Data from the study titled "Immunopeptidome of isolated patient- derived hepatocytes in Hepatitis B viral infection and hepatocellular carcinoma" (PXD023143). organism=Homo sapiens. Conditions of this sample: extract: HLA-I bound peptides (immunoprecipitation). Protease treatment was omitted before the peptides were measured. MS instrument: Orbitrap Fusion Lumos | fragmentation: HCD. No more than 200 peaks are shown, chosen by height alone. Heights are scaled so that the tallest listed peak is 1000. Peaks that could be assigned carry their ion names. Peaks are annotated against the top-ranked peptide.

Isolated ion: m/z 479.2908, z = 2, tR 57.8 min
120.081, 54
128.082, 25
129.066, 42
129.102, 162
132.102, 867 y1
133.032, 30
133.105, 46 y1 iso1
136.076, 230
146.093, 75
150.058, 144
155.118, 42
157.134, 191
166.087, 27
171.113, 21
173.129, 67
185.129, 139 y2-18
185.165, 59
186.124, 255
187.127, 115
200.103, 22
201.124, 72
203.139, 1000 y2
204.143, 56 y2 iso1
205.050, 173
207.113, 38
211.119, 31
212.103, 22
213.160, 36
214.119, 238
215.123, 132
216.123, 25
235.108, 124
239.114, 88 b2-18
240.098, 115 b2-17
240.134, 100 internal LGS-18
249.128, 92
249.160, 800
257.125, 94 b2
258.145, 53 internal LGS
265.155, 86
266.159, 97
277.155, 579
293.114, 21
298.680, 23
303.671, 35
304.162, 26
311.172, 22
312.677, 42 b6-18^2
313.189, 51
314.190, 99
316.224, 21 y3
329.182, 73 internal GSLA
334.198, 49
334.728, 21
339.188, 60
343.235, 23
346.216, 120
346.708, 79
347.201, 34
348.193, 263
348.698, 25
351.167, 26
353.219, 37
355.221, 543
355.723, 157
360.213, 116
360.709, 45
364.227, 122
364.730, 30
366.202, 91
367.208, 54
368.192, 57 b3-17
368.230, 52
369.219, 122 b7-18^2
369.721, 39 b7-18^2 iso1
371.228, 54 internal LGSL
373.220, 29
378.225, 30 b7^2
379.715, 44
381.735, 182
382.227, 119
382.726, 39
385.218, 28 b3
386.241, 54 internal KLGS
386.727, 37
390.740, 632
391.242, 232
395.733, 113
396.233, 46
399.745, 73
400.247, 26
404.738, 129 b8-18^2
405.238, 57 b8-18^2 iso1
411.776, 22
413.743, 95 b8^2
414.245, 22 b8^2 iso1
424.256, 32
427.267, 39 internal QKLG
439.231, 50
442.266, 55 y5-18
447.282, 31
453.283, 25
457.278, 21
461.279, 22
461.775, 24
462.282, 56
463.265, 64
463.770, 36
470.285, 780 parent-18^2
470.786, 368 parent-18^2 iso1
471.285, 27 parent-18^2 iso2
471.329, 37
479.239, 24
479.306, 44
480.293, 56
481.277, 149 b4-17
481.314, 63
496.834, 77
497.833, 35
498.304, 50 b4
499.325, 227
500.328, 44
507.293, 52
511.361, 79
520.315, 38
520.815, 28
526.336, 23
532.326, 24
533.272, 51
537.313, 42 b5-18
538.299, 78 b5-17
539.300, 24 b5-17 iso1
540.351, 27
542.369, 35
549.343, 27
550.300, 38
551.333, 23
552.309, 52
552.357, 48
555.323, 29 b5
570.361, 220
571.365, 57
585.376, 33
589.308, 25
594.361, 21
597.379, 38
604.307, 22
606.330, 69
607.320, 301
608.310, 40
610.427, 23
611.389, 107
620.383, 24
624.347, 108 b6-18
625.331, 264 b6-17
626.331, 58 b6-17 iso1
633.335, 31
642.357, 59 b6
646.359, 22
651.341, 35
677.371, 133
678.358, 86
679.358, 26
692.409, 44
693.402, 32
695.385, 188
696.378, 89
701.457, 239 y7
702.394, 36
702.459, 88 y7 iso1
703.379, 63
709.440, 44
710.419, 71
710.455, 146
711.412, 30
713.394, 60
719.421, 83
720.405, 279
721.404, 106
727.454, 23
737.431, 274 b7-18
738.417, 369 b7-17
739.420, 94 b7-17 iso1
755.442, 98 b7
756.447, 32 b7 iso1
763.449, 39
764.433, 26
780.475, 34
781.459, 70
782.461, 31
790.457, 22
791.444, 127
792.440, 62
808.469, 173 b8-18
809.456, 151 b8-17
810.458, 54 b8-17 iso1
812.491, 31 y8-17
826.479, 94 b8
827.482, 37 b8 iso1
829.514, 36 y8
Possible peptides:
1) QQKLGSLAL (confident, 99%)
PTMs: none
Molecular formula: C42H76N12O13
Matched intensity: 37%
Bond coverage: 8 of 8
From protein: Hsp90 co-chaperone Cdc37-like 1 (CDC37L1, Q7L3B6)
Taxon: Homo sapiens
Precursor neutral mass: 956.567 Da